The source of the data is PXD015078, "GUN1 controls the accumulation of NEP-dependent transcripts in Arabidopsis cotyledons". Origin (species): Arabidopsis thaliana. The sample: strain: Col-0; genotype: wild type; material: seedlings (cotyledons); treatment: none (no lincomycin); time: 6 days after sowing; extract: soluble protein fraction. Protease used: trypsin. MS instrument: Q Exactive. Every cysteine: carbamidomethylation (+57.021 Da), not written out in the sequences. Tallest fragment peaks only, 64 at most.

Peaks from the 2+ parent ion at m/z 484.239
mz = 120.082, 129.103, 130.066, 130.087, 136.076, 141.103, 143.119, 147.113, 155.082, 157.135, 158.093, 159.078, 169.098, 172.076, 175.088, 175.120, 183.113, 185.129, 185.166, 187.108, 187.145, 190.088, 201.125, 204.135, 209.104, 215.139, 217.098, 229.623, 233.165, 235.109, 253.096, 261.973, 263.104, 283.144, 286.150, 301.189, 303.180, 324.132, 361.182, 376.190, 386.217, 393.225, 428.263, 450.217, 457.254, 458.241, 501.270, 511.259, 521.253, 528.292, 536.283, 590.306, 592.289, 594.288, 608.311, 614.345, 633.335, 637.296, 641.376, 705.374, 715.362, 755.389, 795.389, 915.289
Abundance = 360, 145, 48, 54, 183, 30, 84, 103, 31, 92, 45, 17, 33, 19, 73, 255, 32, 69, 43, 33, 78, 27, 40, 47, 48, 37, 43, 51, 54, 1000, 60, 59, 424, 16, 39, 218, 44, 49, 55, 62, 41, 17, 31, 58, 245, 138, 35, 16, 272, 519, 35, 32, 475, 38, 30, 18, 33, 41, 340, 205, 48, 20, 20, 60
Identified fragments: 175.120 [y1 +R], 303.180 [y2 +Q], 450.217 [y3 +M[Oxidation]], 521.253 [y4 +A], 592.289 [y5 +A], 705.374 [y6 +L], 263.104 [b2 +DF], 376.190 [b3 +L], 158.093 [y1-NH3], 286.150 [y2-NH3], 386.217 [y3-CH4SO], 457.254 [y4-CH4SO], 528.292 [y5-CH4SO], 641.376 [y6-CH4SO], 235.109 [a2], 157.135 [int(LA-CO)], 185.129 [int(LA)], 120.082 [F immonium]
Candidates:
1. DFLAAM[Oxidation]QR [near certain]
Modified residues: oxidation on M6
Calculated monoisotopic mass: 966.4593 Da
Bonds covered: 6 of 7
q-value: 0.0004
Neutral mass: 966.463 Da
Residues whose order the peaks leave open: D1-F2